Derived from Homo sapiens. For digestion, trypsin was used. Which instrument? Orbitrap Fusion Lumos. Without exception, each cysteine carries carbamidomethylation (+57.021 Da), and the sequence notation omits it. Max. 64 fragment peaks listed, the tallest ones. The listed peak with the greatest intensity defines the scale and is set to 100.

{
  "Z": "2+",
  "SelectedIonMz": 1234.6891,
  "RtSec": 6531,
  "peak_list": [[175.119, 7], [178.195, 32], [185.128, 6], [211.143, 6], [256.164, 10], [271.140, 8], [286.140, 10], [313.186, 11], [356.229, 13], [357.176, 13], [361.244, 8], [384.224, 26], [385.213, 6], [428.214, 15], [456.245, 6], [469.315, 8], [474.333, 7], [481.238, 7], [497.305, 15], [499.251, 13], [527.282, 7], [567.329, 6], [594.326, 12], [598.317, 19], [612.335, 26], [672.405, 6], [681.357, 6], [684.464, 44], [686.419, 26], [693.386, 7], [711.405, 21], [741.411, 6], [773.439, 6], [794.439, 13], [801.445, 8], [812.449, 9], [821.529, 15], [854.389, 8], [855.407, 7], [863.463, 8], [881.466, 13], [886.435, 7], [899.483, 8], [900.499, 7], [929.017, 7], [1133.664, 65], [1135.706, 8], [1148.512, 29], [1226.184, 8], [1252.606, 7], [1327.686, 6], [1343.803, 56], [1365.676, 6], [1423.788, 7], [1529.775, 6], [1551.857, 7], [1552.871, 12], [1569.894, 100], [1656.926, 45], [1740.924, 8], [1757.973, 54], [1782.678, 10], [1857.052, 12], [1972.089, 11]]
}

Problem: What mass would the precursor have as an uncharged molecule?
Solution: 2467.364 Da, calculated as (m/z − 1.00728) × 2.

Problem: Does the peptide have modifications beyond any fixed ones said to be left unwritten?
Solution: No, none to report.

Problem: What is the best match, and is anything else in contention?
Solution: IAAAGLDVTSPEPLPTNHPLLTLK
Confidence in the match: 98%

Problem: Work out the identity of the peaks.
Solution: y3+ 361.244; y4+ 474.333; y6+ 684.464; y7+ 821.529; y10+ 1133.664; y12+ 1343.803; y12++ 672.405; y14+ 1569.894; y15+ 1656.926; y16+ 1757.973; y17+ 1857.052; y17++ 929.017; y18+ 1972.089; b2+ 185.128; b3+ 256.164; b5+ 384.224; b6+ 497.305; b7+ 612.335; b8+ 711.405; b9+ 812.449; b10+ 899.483; y14-NH3+ 1552.871; b7-H2O+ 594.326; b8-H2O+ 693.386; b9-H2O+ 794.439; b10-H2O+ 881.466; a5+ 356.229; a6+ 469.315; prec-NH3++ 1226.184; internal-PL 211.143; internal-AAAG 271.140; internal-GLD 286.140; internal-AAGL 313.186; internal-AGLD 357.176